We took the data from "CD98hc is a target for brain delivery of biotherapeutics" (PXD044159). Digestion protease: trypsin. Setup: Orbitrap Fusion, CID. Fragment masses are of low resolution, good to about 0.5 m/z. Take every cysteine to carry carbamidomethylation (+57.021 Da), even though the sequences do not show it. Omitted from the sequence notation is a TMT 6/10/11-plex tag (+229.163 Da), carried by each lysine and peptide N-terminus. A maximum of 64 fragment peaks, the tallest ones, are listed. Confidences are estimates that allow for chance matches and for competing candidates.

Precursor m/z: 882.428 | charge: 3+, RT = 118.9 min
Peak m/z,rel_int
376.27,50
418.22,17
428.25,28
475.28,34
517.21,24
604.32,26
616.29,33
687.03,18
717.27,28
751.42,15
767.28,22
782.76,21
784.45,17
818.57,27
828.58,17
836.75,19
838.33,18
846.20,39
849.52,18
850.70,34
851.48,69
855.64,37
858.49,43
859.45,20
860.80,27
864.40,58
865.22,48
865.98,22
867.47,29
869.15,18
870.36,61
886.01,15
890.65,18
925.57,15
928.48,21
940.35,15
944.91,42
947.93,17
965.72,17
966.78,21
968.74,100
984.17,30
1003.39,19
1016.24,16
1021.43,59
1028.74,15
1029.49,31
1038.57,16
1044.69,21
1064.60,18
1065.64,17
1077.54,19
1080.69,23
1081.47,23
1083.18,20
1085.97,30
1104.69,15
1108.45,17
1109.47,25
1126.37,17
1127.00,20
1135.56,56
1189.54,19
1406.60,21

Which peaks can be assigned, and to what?
y(1) +K: 376.27
y(2) +V: 475.28
y(3) +E: 604.32
y(4) +F: 751.42
y(17)²⁺: 1109.47
b(2) +VV: 428.25
b(6): 928.48
b(7) +T: 1029.49
b(8) +C: 1189.54
b(10) +GC: 1406.60
b(12)²⁺ +GT: 782.76
b(15)²⁺ +DTN: 947.93
b(16)²⁺ +F: 1021.43
b(17)²⁺ +E: 1085.97
b(18)²⁺ +V: 1135.56

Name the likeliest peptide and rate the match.
VVGPCWTCGCGTDTNFEVK 99%

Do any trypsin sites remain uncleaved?
There are none.

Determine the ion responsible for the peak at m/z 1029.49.
The ion at m/z 1029.49 is b(7), corresponding to the first 7 residues (VVGPCWT), charge 1+.

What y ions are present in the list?
y1, y2, y3, y4 and y17.